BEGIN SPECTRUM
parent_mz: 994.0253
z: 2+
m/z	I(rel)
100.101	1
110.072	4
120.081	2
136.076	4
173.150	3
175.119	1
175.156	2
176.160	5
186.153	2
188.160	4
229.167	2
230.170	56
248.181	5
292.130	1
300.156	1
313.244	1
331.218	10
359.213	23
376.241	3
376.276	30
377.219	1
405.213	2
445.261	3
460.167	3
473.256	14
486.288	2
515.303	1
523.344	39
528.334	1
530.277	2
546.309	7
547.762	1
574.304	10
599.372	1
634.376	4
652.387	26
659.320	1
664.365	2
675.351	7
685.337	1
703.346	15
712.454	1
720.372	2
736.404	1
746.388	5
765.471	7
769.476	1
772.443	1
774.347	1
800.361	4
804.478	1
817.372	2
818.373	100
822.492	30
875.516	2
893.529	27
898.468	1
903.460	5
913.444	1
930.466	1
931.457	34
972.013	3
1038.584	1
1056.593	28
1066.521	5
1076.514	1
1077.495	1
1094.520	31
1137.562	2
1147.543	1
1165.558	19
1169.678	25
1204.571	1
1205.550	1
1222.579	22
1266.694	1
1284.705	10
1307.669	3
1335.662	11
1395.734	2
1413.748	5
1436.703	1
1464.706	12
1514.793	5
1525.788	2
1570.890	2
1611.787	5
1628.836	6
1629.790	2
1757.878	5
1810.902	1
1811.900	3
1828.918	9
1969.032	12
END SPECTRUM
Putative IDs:
1. [+229.1629]-ENTEDIYAGIEFK[+229.1629], 0.99
Elemental formula: C84[13C]8H141N17[15N]2O29 | Monoisotopic mass: 1986.0352 Da | Precursor mass error: +0.4 ppm | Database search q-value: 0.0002 | Protein: Isocitrate dehydrogenase [NADP] (icd, P65099) | Protein's organism: Staphylococcus aureus | Observed mass: 1986.036 Da | Residues whose order the peaks leave open: none
Peak labels:
y1 +K[+229.1629]	376.276
y2 +F	523.344
y3 +E	652.387
y4 +I	765.471
y5 +G	822.492
y6 +A	893.529
y7 +Y	1056.593
y8 +I	1169.678
y9 +D	1284.705
y10 +E	1413.748
y11 +T	1514.793
y12 +N	1628.836
b1 +[+229.1629]-E	359.213
b2 +N	473.256
b3 +T	574.304
b4 +E	703.346
b5 +D	818.373
b6 +I	931.457
b7 +Y	1094.520
b8 +A	1165.558
b9 +G	1222.579
b10 +I	1335.662
b11 +E	1464.706
b12 +F	1611.787
y3-H2O	634.376
y5-H2O	804.478
y6-H2O	875.516
y7-H2O	1038.584
y9-H2O	1266.694
y10-H2O	1395.734
b4-H2O	685.337
b5-H2O	800.361
b6-H2O	913.444
b7-H2O	1076.514
b7-NH3	1077.495
b8-H2O	1147.543
b9-H2O	1204.571
b9-NH3	1205.550
a1	331.218
a2	445.261
a3	546.309
a4	675.351
a6	903.460
a7	1066.521
a8	1137.562
a10	1307.669
a11	1436.703
internal-YAG	292.130
internal-GIE	300.156
internal-IYAG	405.213
internal-NTED	460.167
F immonium	120.081
Y immonium	136.076
cleaved tag	230.170

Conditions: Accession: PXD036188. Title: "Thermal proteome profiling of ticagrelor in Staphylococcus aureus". This sample is of Staphylococcus aureus origin. Sample details: tmt mix: ticagrelor doses and temperatures (2D thermal proteome profiling). Digestion was done with trypsin. Data acquired on Q Exactive.